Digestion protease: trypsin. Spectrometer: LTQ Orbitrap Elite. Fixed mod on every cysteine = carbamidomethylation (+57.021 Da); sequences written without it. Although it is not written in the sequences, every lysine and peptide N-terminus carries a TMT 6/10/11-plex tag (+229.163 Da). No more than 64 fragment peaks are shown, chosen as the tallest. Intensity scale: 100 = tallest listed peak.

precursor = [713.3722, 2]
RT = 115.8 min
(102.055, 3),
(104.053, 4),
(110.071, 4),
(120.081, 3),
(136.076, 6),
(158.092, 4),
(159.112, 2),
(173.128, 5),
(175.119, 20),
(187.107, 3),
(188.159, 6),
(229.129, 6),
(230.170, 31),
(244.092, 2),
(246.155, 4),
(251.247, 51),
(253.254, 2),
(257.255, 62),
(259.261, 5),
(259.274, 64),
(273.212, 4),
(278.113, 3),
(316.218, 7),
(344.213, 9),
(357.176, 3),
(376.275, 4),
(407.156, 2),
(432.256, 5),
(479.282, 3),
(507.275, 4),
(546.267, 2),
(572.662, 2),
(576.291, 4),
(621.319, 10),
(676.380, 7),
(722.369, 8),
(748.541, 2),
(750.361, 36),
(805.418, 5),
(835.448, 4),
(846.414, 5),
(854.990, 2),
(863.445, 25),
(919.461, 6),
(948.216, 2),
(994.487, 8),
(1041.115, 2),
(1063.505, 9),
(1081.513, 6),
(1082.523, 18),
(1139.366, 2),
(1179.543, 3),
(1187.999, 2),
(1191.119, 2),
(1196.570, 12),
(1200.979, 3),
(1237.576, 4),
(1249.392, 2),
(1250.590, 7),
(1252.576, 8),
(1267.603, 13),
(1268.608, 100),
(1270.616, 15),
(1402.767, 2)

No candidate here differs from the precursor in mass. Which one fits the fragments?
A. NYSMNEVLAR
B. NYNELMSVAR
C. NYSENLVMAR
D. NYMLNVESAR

Choice B (NYNELMSVAR).

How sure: 0.99
Labelled peaks: {"b4": 750.36, "whole tag": 230.17, "b5": 863.45, "y1": 175.12, "y9": 1082.52, "b3": 621.32, "b1": 344.21, "b7-H2O": 1063.51, "b6": 994.49, "a4": 722.37, "y6": 676.38, "a1": 316.22, "y8": 919.46, "b7": 1081.51, "y2-NH3": 229.13, "Y immonium": 136.08, "y7": 805.42, "y4": 432.26, "b5-NH3": 846.41, "y1-NH3": 158.09, "b2": 507.28, "y2": 246.16, "a5": 835.45, "M immonium": 104.05, "a2": 479.28, "int(NEL)": 357.18, "E immonium": 102.06, "int(YNE)": 407.16, "y5-NH3": 546.27}